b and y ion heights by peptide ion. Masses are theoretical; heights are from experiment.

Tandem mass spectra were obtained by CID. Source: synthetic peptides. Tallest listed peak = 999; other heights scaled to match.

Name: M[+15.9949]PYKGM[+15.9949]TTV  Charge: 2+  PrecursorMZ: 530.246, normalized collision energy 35
219.134	196	y2
245.095	181	b2
320.182	79	y3
370.659	31	b6++
408.159	393	b3
408.202	393	y7++
421.183	145	b7++
456.728	60	y8++
467.217	125	y4
471.707	999	b8++
536.254	46	b4
593.275	17	b5
652.333	172	y6
740.311	182	b6
815.397	513	y7
841.358	272	b7
912.450	214	y8
942.406	85	b8

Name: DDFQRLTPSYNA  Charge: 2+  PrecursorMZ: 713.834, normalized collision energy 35
204.098	5	y2
231.061	1	b2
367.161	16	y3
378.130	3	b3
388.190	1	b6++
454.193	5	y4
461.243	1	y8++
487.241	4	b8++
506.188	5	b4
525.272	4	y9++
530.757	1	b9++
551.246	857	y5
598.807	22	y10++
612.288	32	b10++
652.294	108	y6
656.320	13	y11++
662.289	25	b5
669.310	126	b11++
765.378	17	y7
775.373	122	b6
876.421	999	b7
921.479	18	y8
973.474	6	b8
1049.537	6	y9
1060.506	31	b9
1196.606	1	y10
1223.569	83	b10

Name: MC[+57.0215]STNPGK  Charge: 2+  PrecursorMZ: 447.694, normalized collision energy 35
147.113	43	y1
204.134	10	y2
208.119	2	y4++
292.078	431	b2
301.187	148	y3
302.158	21	y6++
379.110	72	b3
382.174	201	y7++
415.230	850	y4
480.158	12	b4
516.278	96	y5
594.201	54	b5
603.310	999	y6
691.254	3	b6
748.275	42	b7
763.340	316	y7

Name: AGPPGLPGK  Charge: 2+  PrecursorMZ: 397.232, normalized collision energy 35
129.066	58	b2
147.113	12	y1
204.134	41	y2
207.639	1	y4++
226.119	189	b3
284.676	24	y6++
301.187	615	y3
323.171	31	b4
361.713	311	y8++
380.193	38	b5
414.271	29	y4
471.293	163	y5
493.277	696	b6
568.345	999	y6
590.330	58	b7
647.351	19	b8
665.398	300	y7
722.420	23	y8

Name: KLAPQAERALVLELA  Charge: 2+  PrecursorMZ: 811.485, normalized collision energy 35
242.186	4	b2
313.223	32	b3
332.182	6	y3
410.276	2	b4
442.782	1	y8++
445.266	11	y4
447.761	3	b8++
483.280	3	b9++
538.335	9	b5
539.822	35	b10++
544.334	8	y5
589.356	184	b11++
609.372	17	b6
645.898	176	b12++
655.377	13	y12++
657.418	2	y6
690.896	10	y13++
710.420	697	b13++
728.455	1	y7
738.414	32	b7
747.438	5	y14++
766.962	999	b14++
884.556	29	y8
894.516	17	b8
965.553	21	b9
1013.599	18	y9
1078.637	81	b10
1084.636	21	y10
1177.705	131	b11
1212.695	7	y11
1290.789	48	b12
1309.747	221	y12
1380.785	65	y13
1419.832	13	b13
1493.869	23	y14
1532.916	1	b14

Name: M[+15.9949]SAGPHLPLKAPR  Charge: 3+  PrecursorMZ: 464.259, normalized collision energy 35
172.108	12	y3++
175.119	27	y1
235.075	371	b2
236.156	38	y4++
272.172	40	y2
292.698	17	y5++
299.126	80	b6++
306.112	170	b3
341.224	623	y6++
343.209	124	y3
355.668	116	b7++
363.133	54	b4
397.766	186	y7++
404.195	18	b8++
471.304	99	y4
514.822	510	y9++
524.784	45	b10++
543.333	995	y10++
560.303	23	b11++
578.851	999	y11++
584.388	158	y5
597.245	132	b6
608.829	24	b12++
622.367	718	y12++
681.441	304	y6
710.329	139	b7
794.525	6	y7
920.466	41	b9

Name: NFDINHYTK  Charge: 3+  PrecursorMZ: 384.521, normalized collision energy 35
124.584	1	y2++
147.113	6	y1
206.116	1	y3++
248.160	6	y2
262.119	111	b2
274.645	15	y4++
331.666	175	y5++
377.146	6	b3
388.208	113	y6++
411.224	14	y3
445.722	999	y7++
490.230	3	b4
519.256	158	y8++
548.283	10	y4
604.273	1	b5
662.326	12	y5
741.331	1	b6
775.410	1	y6
890.437	1	y7
904.395	1	b7
1005.442	1	b8

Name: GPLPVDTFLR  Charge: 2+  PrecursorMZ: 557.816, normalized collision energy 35
155.081	1	b2
175.119	7	y1
268.166	166	b3
288.203	8	y2
326.177	1	y5++
365.218	9	b4
375.711	2	y6++
424.237	463	y7++
435.271	16	y3
464.287	22	b5
480.779	176	y8++
529.306	23	y9++
536.319	56	y4
579.314	27	b6
651.346	68	y5
680.361	6	b7
750.414	43	y6
827.430	5	b8
847.467	999	y7
940.514	13	b9
960.551	45	y8
1057.604	1	y9

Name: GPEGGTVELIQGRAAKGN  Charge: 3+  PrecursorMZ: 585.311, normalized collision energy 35
190.082	5	y2
195.111	1	y4++
284.124	139	b3
308.680	3	y6++
318.177	22	y3
337.191	49	y7++
341.146	39	b4
389.214	9	y4
398.167	36	b5
401.220	81	y8++
457.762	133	y9++
460.251	17	y5
499.215	31	b6
514.304	218	y10++
578.825	19	y11++
598.283	19	b7
616.353	4	y6
628.359	267	y12++
647.841	7	b13++
673.374	39	y7
678.883	171	y13++
683.360	3	b14++
707.394	360	y14++
718.878	65	b15++
727.326	599	b8
735.905	999	y15++
782.926	148	b16++
800.426	999	y16++
801.433	151	y8
811.436	47	b17++
840.410	31	b9
848.952	2	y17++
914.517	15	y9
953.494	15	b10
1027.601	8	y10
1081.552	8	b11
1138.574	1	b12
1156.643	6	y11
1294.675	1	b13
1436.749	1	b15

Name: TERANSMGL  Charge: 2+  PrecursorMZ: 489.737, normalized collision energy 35
189.123	433	y2
231.098	56	b2
320.164	115	y3
330.159	110	b6++
387.199	202	b3
395.679	111	b7++
407.196	398	y4
424.190	474	b8++
439.213	14	y8++
458.236	255	b4
521.239	23	y5
572.279	192	b5
592.276	37	y6
659.311	166	b6
748.377	101	y7
790.351	999	b7
847.373	280	b8
877.420	2	y8

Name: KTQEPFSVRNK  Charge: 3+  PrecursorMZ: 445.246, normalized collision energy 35
131.081	1	y2++
147.113	9	y1
209.132	3	y3++
230.150	32	b2
244.129	4	b4++
258.666	17	y4++
261.156	11	y2
292.656	14	b5++
302.182	39	y5++
358.208	6	b3
366.190	3	b6++
375.716	4	y6++
409.706	16	b7++
417.257	87	y3
424.243	278	y7++
459.240	8	b8++
487.251	71	b4
488.764	25	y8++
516.325	45	y4
537.291	21	b9++
552.793	110	y9++
584.304	35	b5
594.312	100	b10++
603.317	999	y10++
603.357	999	y5
731.372	13	b6
750.426	13	y6
818.404	5	b7
847.478	50	y7
917.473	1	b8
976.521	9	y8
1073.574	1	b9
1104.580	1	y9

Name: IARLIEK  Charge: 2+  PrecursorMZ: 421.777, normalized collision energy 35
147.113	185	y1
185.128	19	b2
276.155	78	y2
284.202	4	b5++
329.716	15	y5++
341.230	62	b3
348.724	18	b6++
365.235	68	y6++
389.239	28	y3
454.314	69	b4
502.324	38	y4
567.398	457	b5
658.425	67	y5
696.440	999	b6
729.462	87	y6

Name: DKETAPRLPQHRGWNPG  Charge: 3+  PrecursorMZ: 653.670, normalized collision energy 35
187.090	1	b3++
244.129	32	b2
273.132	1	b5++
287.135	7	y3
321.658	1	b6++
373.172	60	b3
399.709	3	b7++
412.202	5	y7++
456.251	12	b8++
473.214	3	y4
474.219	15	b4
476.231	2	y8++
504.777	5	b9++
524.757	6	y9++
530.236	9	y5
545.257	43	b5
581.299	10	y10++
637.336	17	b11++
642.309	141	b6
686.337	8	y6
715.387	7	b12++
743.395	167	y13++
743.897	167	b13++
793.919	411	y14++
798.410	2	b7
823.396	18	y7
836.937	44	b14++
858.440	999	y15++
893.958	240	b15++
911.495	6	b8
922.487	5	y16++
942.485	3	b16++
951.454	4	y8
1008.547	1	b9
1048.507	5	y9
1136.606	2	b10
1161.591	3	y10
1317.692	1	y11